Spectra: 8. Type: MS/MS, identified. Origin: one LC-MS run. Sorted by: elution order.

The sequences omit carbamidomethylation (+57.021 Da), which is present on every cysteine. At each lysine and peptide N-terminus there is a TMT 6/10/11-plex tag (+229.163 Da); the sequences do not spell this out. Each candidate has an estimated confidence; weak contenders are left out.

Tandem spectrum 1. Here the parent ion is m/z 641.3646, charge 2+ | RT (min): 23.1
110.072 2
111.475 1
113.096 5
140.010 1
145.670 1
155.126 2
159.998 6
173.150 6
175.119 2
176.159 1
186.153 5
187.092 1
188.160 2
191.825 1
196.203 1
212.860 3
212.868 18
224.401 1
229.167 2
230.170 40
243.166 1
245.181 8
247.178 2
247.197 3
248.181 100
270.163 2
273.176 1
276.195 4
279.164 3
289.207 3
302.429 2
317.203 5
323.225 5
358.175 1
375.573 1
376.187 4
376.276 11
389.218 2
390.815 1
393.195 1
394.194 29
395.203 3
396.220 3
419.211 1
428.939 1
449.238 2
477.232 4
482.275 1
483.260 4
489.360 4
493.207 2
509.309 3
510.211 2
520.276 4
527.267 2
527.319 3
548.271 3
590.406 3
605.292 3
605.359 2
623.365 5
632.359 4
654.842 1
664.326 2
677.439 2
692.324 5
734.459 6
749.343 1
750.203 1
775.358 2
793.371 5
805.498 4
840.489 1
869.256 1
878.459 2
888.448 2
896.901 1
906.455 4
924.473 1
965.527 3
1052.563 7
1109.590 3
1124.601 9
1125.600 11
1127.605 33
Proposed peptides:
* SCAGSTIK - 0.99
Modified residues: only the fixed ones
Elemental formula: C48[13C]8H98N12[15N]2O17S
Source protein: Aconitate hydratase B (Synpcc7942_0903, Q31PT6)
Position in protein: 593-600
Fragment assignments:
- 230.170: whole tag
- 376.276: y1
- 734.459: y5
- 793.371: b6
- 692.324: b5
- 317.203: b1
- 632.359: prec-H2O^2
- 489.360: y2
- 477.232: b2
- 520.276: a3
- 906.455: b7
- 805.498: y6
- 965.527: y7
- 289.207: a1
- 590.406: y3
- 605.292: b4
- 548.271: b3
- 664.326: a5
- 677.439: y4
- 878.459: a7
- 775.358: b6-H2O
- 449.238: a2
- 888.448: b7-H2O

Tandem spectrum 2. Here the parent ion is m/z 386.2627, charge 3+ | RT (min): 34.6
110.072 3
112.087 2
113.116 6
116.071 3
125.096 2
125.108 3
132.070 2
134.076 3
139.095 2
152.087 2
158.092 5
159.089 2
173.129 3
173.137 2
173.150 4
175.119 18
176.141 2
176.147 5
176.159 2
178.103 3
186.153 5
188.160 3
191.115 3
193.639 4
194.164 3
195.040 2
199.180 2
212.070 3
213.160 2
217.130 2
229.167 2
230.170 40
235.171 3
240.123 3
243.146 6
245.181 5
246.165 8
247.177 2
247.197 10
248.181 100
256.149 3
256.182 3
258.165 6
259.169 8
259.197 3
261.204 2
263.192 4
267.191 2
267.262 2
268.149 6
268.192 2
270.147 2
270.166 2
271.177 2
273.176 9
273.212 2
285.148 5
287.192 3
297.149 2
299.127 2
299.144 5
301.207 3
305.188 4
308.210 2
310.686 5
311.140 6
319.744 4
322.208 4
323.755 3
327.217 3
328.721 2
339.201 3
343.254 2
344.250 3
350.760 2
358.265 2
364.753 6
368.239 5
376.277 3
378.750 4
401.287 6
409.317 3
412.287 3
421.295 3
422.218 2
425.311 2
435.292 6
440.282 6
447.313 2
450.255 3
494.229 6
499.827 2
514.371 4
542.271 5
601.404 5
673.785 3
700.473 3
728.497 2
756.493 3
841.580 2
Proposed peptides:
* RAVSLLIR - 0.90
Modified residues: only the fixed ones
Elemental formula: C49[13C]4H98N15[15N]O12
Fragment assignments:
- 230.170: whole tag
- 175.119: y1
- 401.287: y3
- 440.282: b2-NH3
- 435.292: b6^2
- 158.092: y1-NH3
- 601.404: y5
- 193.639: b1^2
- 378.750: b5^2
- 322.208: b4^2
- 514.371: y4
- 756.493: b5
- 301.207: y5^2
- 700.473: y6
- 271.177: y2-NH3
- 728.497: a5
- 112.087: Imm-R-NH3

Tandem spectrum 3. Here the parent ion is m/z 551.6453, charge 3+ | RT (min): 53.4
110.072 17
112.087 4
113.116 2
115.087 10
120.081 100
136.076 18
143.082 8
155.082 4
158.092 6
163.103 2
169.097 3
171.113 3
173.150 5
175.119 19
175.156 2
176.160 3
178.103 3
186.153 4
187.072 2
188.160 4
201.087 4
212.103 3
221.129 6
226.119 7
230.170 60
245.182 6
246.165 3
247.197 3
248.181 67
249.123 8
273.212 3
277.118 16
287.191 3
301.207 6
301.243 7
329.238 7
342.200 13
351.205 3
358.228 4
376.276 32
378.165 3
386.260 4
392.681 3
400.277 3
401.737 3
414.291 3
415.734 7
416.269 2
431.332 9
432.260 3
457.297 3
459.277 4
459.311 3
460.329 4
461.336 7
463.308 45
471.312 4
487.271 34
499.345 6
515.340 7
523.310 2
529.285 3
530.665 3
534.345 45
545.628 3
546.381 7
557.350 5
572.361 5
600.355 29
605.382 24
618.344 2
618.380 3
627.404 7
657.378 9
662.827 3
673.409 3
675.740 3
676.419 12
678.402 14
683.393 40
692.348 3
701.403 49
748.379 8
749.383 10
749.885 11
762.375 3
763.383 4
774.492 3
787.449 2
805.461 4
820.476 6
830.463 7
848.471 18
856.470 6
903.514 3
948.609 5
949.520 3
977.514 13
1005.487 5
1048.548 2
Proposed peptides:
* AGEITFEAAASK - 0.99
Modified residues: only the fixed ones
Elemental formula: C68[13C]8H123N15[15N]2O23
Fragment assignments:
- 120.081: Imm-F
- 230.170: whole tag
- 701.403: b5
- 534.345: y3
- 463.308: y2
- 683.393: b5-H2O
- 487.271: b3
- 376.276: y1
- 600.355: b4
- 605.382: y4
- 848.471: b6
- 277.118: int. FE
- 977.514: b7
- 676.419: y5
- 115.087: int. AA-CO
- 249.123: int. TF
- 143.082: int. AA
- 830.463: b6-H2O
- 820.476: a6
- 221.129: int. TF-CO
- 301.207: b1
- 572.361: a4
- 358.228: b2
- 459.277: a3
- 805.461: y6
- 201.087: int. EA
- 673.409: a5
- 949.520: a7
- 273.212: a1
- 378.165: int. TFE
- 1048.548: b8
- 787.449: y6-H2O
- 187.072: int. GE

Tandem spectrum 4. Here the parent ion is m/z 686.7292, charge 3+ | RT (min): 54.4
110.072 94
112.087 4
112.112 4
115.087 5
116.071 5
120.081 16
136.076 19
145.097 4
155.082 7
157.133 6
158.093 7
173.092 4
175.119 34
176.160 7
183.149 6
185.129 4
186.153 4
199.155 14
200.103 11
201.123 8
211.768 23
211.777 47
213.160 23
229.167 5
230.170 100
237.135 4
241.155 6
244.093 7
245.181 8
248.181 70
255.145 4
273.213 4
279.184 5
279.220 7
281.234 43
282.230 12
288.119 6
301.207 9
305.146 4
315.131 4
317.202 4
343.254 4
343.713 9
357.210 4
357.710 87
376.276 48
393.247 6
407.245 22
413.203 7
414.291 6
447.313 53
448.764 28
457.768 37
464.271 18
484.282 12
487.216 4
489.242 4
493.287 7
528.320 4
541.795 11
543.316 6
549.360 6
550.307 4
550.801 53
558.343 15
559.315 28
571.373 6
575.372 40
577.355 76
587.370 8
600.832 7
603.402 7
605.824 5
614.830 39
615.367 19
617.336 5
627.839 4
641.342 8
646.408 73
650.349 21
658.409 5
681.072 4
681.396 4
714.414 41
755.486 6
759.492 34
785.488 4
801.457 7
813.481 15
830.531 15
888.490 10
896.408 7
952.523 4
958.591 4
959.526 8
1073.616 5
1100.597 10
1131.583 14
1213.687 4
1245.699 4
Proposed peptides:
* SFLHVTADQAIAQAK - 0.99
Modified residues: only the fixed ones
Elemental formula: C87[13C]8H154N22[15N]2O26
Fragment assignments:
- 230.170: whole tag
- 110.072: Imm-H
- 357.710: b4^2
- 577.355: b3
- 646.408: y4
- 550.801: b8^2
- 447.313: y2
- 376.276: y1
- 714.414: b4
- 575.372: y3
- 614.830: b9^2
- 457.768: b6^2
- 759.492: y5
- 448.764: b6-H2O^2
- 407.245: b5^2
- 650.349: b10^2
- 464.271: b2
- 120.081: Imm-F
- 830.531: y6
- 813.481: b5
- 558.343: y3-NH3
- 484.282: b7-H2O^2
- 541.795: b8-H2O^2
- 200.103: int. QA
- 1100.597: b8
- 201.123: int. VT
- 641.342: b10-H2O^2
- 493.287: b7^2
- 244.093: int. DQ
- 155.082: int. TA-H2O
- 288.119: int. TAD
- 549.360: a3
- 157.133: int. AI-CO
- 605.824: b9-H2O^2
- 1073.616: y8
- 173.092: int. TA
- 315.131: int. ADQ
- 317.202: b1
- 185.129: int. AI
- 1245.699: y10
- 237.135: int. HV
- 958.591: y7
- 785.488: a5
- 145.097: int. TA-CO

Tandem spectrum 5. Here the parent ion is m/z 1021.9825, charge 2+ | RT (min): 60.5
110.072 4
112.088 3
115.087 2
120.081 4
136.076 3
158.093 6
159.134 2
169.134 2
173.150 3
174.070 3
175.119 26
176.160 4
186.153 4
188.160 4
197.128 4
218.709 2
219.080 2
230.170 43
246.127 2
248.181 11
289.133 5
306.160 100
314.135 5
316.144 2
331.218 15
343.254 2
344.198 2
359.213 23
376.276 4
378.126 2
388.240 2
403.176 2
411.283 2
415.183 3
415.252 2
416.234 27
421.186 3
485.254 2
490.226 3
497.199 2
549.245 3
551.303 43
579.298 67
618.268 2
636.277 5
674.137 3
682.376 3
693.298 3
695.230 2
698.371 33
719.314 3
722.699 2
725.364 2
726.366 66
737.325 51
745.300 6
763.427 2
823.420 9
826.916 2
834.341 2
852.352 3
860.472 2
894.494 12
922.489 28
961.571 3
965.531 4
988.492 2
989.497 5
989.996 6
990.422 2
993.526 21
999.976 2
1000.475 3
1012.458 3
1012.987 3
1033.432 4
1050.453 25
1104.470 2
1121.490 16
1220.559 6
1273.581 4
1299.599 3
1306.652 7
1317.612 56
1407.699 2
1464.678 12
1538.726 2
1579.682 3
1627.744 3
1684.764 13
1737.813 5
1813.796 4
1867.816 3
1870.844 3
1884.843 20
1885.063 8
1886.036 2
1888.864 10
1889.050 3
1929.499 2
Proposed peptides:
* EGYFPVAPTDTSQDMR - 0.99
Modified residues: only the fixed ones
Elemental formula: C86[13C]4H136N21[15N]O30S
Fragment assignments:
- 306.160: y2
- 579.298: b3
- 726.366: b4
- 1317.612: y12
- 737.325: y6
- 230.170: whole tag
- 551.303: a3
- 698.371: a4
- 922.489: b6
- 416.234: b2
- 175.119: y1
- 1050.453: y9
- 359.213: b1
- 993.526: b7
- 1121.490: y10
- 331.218: a1
- 1684.764: y15
- 1464.678: y13
- 894.494: a6
- 823.420: b5
- 1306.652: b10
- 158.093: y1-NH3
- 1220.559: y11
- 289.133: y2-NH3
- 314.135: int. PTD
- 1737.813: b14
- 636.277: y5
- 965.531: a7
- 1033.432: y9-NH3
- 197.128: int. PV
- 120.081: Imm-F
- 415.183: int. PTDT
- 719.314: y6-H2O
- 852.352: y7
- 112.088: Imm-R-NH3
- 1627.744: y14
- 421.186: y3
- 549.245: y4
- 1012.987: prec-H2O^2
- 1299.599: y12-H2O
- 136.076: Imm-Y
- 388.240: a2
- 169.134: int. PV-CO
- 834.341: y7-H2O
- 618.268: y5-H2O
- 344.198: int. FPV
- 1104.470: y10-NH3
- 1407.699: b11
- 403.176: y3-H2O

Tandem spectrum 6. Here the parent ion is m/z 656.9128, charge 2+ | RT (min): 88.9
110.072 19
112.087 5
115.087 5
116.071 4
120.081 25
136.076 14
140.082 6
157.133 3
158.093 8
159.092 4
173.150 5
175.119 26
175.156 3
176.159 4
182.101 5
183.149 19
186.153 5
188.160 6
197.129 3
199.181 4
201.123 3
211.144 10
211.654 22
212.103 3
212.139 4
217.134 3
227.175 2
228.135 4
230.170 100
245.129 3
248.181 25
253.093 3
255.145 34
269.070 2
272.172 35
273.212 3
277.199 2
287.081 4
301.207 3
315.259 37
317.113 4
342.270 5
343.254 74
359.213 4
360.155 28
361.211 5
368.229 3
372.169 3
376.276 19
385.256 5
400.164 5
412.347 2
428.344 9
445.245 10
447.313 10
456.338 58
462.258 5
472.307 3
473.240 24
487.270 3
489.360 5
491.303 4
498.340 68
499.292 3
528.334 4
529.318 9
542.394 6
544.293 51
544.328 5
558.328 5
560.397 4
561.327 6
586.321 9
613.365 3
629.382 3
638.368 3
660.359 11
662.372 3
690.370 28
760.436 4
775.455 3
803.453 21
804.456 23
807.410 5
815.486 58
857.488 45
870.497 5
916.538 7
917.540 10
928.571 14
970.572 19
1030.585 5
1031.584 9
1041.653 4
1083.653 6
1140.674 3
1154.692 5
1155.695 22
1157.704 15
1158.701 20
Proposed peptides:
* IIPFDIIPR - 0.99
Modified residues: only the fixed ones
Elemental formula: C61[13C]4H106N13[15N]O14
Fragment assignments:
- 230.170: whole tag
- 343.254: b1
- 498.340: y4
- 456.338: b2
- 815.486: b5
- 857.488: y7
- 315.259: a1
- 272.172: y2
- 255.145: y2-NH3
- 360.155: int. PFD
- 175.119: y1
- 120.081: Imm-F
- 473.240: int. IPFD
- 970.572: y8
- 183.149: int. IP-CO
- 928.571: b6
- 211.144: int. IP
- 428.344: a2
- 586.321: int. PFDII
- 158.093: y1-NH3
- 385.256: y3
- 112.087: Imm-R-NH3
- 760.436: y6
- 1041.653: b7
- 199.181: int. II-CO
- 245.129: int. PF
- 613.365: y5
- 368.229: y3-NH3
- 217.134: int. PF-CO
- 227.175: int. II

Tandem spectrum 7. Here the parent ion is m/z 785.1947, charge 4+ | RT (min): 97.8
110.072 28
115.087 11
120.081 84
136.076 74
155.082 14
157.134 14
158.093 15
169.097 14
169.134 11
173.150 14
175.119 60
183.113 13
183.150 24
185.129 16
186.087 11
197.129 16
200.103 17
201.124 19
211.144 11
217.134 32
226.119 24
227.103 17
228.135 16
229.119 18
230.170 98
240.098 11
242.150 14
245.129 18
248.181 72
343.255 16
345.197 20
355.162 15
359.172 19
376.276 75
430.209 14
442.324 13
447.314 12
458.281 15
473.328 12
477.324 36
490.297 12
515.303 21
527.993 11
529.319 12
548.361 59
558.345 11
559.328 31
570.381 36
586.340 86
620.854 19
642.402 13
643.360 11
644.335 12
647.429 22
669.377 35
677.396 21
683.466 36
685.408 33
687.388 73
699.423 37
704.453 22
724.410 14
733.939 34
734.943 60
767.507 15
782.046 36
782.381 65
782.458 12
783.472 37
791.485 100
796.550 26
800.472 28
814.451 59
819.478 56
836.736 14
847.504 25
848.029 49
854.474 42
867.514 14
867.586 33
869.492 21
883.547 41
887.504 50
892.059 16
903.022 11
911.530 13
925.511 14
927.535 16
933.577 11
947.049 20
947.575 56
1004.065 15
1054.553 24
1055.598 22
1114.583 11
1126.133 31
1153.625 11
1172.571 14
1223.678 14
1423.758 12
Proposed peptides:
* DIGATLSPFNAQQVLLGVETLPLRAER - 0.99
Modified residues: only the fixed ones
Elemental formula: C137[13C]4H234N37[15N]O42
Source protein: O-acetylhomoserine/O-acetylserine sulfhydrylase (Synpcc7942_0370, Q31RB7)
Position in protein: 275-301
Fragment assignments:
- 230.170: whole tag
- 586.340: b4
- 120.081: Imm-F
- 687.388: b5
- 175.119: y1
- 887.504: b7
- 783.472: y14^2
- 669.377: b5-H2O
- 733.939: y13^2
- 1126.133: y20^2
- 800.472: b6
- 847.504: y15^2
- 677.396: y12^2
- 869.492: b7-H2O
- 515.303: b3
- 345.197: b1
- 947.049: y17^2
- 359.172: int. PFN
- 620.854: y11^2
- 458.281: b2
- 158.093: y1-NH3
- 1004.065: y18^2
- 430.209: int. PFNA
- 242.150: int. IGA
- 1223.678: y11-NH3
- 724.410: y6-NH3
- 911.530: y16^2
- 782.458: b6-H2O
- 903.022: y16-NH3^2
- 558.345: a4
Likely interfering peptide: GLADLDLQFVEAPLPVTGDR/3 at m/z 785.77, with y6 644.335, b5 699.423, b6 814.451, y8 854.474, y9 925.511, b7 927.535, y10 1054.553, b8 1055.598, y11 1153.625

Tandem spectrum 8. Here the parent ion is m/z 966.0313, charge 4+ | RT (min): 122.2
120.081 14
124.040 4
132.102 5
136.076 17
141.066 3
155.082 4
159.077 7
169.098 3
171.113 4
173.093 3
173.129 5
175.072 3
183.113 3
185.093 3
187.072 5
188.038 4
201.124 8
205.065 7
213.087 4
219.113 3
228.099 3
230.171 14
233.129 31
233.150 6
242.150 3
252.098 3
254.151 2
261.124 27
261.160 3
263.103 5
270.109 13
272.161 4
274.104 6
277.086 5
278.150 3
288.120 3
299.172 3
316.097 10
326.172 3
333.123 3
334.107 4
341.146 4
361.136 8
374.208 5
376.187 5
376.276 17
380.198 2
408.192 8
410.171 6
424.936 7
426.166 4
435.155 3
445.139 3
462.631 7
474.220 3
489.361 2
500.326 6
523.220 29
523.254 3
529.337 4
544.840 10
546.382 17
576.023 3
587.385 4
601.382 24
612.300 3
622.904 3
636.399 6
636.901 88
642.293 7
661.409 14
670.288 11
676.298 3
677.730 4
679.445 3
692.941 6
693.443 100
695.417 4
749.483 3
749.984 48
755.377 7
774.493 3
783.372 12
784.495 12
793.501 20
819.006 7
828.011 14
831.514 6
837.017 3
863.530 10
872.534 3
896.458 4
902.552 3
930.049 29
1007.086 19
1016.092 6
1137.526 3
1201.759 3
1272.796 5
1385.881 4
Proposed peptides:
* TLKEASLALLSSADATVAAPYFDFLIQGM[+15.9949]ETI - 0.90
Modified residues: oxidation on M29
Elemental formula: C170[13C]8H284N36[15N]2O54S
Source protein: Allophycocyanin alpha-B chain (syc1273_d, P11390)
Position in protein: 132-163
Fragment assignments:
- 693.443: b9^2
- 636.901: b8^2
- 749.984: b10^2
- 233.129: int. PY-CO
- 930.049: b14^2
- 523.220: int. PYFD
- 261.124: int. PY
- 601.382: b7^2
- 793.501: b11^2
- 1007.086: b16-H2O^2
- 136.076: Imm-Y
- 120.081: Imm-F
- 828.011: b12-H2O^2
- 230.171: whole tag
- 270.109: int. EAS-H2O
- 783.372: int. PYFDFL
- 784.495: b11-H2O^2
- 670.288: int. PYFDF
- 863.530: b13-H2O^2
- 316.097: int. GM[+15.9949]E-H2O
- 544.840: b6^2
- 408.192: int. PYF
- 361.136: int. SSAD
- 201.124: int. SL
- 159.077: int. AS
- 205.065: int. GM[+15.9949]
- 274.104: int. SAD
- 1016.092: b16^2
- 410.171: int. FDF
- 233.150: y2
- 263.103: int. FD
- 376.187: int. DFL
- 173.129: int. SL-CO
- 1272.796: b8
- 132.102: y1
- 277.086: int. M[+15.9949]E
- 187.072: int. AD
- 426.166: int. YFD
- 1385.881: b9
- 334.107: int. GM[+15.9949]E
- 171.113: int. VA
- 272.161: int. ASL
- 155.082: int. AT-H2O
- 242.150: int. IQ
- 676.298: y6-H2O
- 288.120: int. EAS
- 435.155: int. GM[+15.9949]ET
- 837.017: b12^2
- 173.093: int. AT
- 333.123: int. QGM[+15.9949]
- 141.066: int. AS-H2O
- 261.160: int. FL
- 872.534: b13^2
- 1201.759: b7
- 183.113: int. SL-H2O
- 169.098: int. AP
- 175.072: int. SS
- 523.254: int. FDFL
- 299.172: int. IQG
- 254.151: int. ASL-H2O

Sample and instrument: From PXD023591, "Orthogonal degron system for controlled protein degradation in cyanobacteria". Biological source: Synechococcus elongatus PCC 7942 = FACHB-805. Recorded for this sample: strain: PCC 7942; method: TMT labelling, nanoLC-MS/MS Q Exactive HF-X, HCD DDA; mixed conditions: uninduced, 2 h induced, 4 h induced degron system (3 replicates each). The digest was prepared with trypsin.